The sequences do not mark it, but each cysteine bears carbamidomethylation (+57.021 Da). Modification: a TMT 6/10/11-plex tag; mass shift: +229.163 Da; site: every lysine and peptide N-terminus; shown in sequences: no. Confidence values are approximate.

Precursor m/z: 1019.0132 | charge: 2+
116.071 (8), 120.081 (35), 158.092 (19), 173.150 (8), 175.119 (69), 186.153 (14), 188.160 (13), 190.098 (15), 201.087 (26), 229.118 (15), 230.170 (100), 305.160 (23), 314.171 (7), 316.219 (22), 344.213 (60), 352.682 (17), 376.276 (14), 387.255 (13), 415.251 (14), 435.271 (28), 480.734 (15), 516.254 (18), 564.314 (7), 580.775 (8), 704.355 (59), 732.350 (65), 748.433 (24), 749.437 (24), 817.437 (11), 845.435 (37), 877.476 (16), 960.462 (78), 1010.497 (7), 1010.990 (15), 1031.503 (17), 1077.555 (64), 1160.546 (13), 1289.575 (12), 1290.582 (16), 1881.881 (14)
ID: NAD[Dehydrated]GYIDAEELAEIFR (probable)
Elemental formula: C88[13C]4H138N21[15N]O30
Share of listed intensity explained: 84%
Cleavages seen: 11 of 15
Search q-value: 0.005
From protein: Troponin C, skeletal muscle (Tnnc2, P20801)
Taxon: Mus musculus
Precursor neutral mass: 2036.012 Da
Fragment ions: 230.17 = intact tag; 960.46 = b7; 175.12 = y1; 732.35 = b5; 1077.56 = y9; 344.21 = b1; 704.36 = a5; 845.44 = b6; 120.08 = imm. F; 435.27 = y3; 201.09 = internal-AE; 748.43 = y6; 305.16 = y2-NH3; 316.22 = a1; 158.09 = y1-NH3; 1031.50 = b8; 1290.58 = b10 iso1; 877.48 = y7; 229.12 = internal-ID; 1010.99 = p-NH3 2+ iso1; 415.25 = b2; 1160.55 = b9; 387.26 = a2; 1289.58 = b10; 817.44 = a6; 1010.50 = p-NH3 2+; 314.17 = internal-ELA; 564.31 = y4

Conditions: The sample material stems from Mus musculus. The proteins were cleaved with trypsin. Mass spectrometer: Q Exactive. Fragmentation method: HCD.